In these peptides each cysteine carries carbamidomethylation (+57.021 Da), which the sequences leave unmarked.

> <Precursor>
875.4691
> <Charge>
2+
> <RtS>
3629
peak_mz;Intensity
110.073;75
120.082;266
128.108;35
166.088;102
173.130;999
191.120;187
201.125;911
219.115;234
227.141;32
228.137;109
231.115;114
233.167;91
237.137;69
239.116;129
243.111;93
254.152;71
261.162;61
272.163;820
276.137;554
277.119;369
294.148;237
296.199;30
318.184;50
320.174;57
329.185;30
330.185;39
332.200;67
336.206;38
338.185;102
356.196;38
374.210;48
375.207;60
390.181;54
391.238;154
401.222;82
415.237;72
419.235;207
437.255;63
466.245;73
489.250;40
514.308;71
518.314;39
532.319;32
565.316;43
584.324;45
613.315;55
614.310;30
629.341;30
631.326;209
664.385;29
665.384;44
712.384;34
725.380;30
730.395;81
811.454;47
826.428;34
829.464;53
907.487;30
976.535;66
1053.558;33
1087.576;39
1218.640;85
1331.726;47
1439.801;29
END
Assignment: TVAFLNQFVVHTVQF (confidence 99%)
PTMs: none; Elemental formula: C84H124N20O21; Protein: WASH complex subunit 3 (WASHC3, Q9Y3C0); Measured neutral mass: 1748.924 Da
Peak labels: 173.130 [a2] | 201.125 [b2] | 272.163 [b3] | 276.137 [y2-H2O] | 277.119 [y2-NH3] | 120.082 [immonium F] | 294.148 [y2] | 219.115 [int AF] | 631.326 [y5] | 419.235 [b4] | 191.120 [int AF-CO] | 391.238 [a4] | 239.116 [int HT] | 228.137 [int LN] | 338.185 [int VHT] | 166.088 [y1] | 243.111 [int NQ] | 233.167 [int FL-CO] | 1218.640 [y10] | 401.222 [b4-H2O] | 730.395 [y6] | 110.073 [immonium H] | 466.245 [int HTVQ] | 415.237 [y7++] | 514.308 [b5-H2O] | 254.152 [b3-H2O] | 237.137 [int VH] | 332.200 [int AFL] | 976.535 [y8] | 437.255 [int VVHT] | 261.162 [int FL] | 375.207 [y3-H2O] | 320.174 [int VHT-H2O] | 613.315 [y5-H2O] | 390.181 [int NQF] | 829.464 [y7] | 318.184 [int VAF] | 1331.726 [y11] | 811.454 [y7-H2O] | 489.250 [int NQFV] | 1087.576 [y9-NH3] | 356.196 [int LNQ] | 336.206 [int VVH] | 712.384 [y6-H2O] | 532.319 [b5] | 329.185 [int TVQ] | 629.341 [b6-NH3]

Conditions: The sample was sourced from Homo sapiens. Fragmentation: HCD.